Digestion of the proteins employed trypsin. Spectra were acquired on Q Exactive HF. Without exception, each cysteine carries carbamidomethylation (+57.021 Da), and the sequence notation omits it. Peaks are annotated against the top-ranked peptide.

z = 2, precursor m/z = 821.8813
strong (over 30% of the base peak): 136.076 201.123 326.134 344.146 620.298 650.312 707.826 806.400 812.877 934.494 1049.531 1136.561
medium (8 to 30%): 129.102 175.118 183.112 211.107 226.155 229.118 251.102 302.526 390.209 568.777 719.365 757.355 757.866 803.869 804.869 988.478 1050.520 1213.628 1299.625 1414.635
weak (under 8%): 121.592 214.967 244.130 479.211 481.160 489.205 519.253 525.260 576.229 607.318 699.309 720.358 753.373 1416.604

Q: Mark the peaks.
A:
| m/z | ion |
|---|---|
| 175.118 | y1 |
| 390.209 | y3 |
| 519.253 | y4 |
| 620.298 | y5 |
| 719.365 | y6 |
| 806.400 | y7 |
| 934.494 | y8 |
| 1049.531 | y9 |
| 525.260 | y9^2 |
| 1136.561 | y10 |
| 568.777 | y10^2 |
| 1299.625 | y11 |
| 650.312 | y11^2 |
| 1414.635 | y12 |
| 707.826 | y12^2 |
| 757.355 | y13^2 |
| 229.118 | b2 |
| 344.146 | b3 |
| 699.309 | y12-NH3^2 |
| 211.107 | b2-H2O |
| 326.134 | b3-H2O |
| 489.205 | b4-H2O |
| 576.229 | b5-H2O |
| 201.123 | a2 |
| 812.877 | precursor-H2O^2 |
| 244.130 | int DK |
| 251.102 | int YS |
| 481.160 | int DYSD |
| 136.076 | imm Y |

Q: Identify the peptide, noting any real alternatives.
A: {"EVDYSDKSVTENTR": "firm, 99%"}

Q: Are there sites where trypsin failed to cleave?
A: The missed-cleavage count is 1, with no cut after K7.

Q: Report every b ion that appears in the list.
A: b2 and b3.

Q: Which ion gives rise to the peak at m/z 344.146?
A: Identity of m/z 344.146: b3 - the first 3 residues (EVD), charge 1+.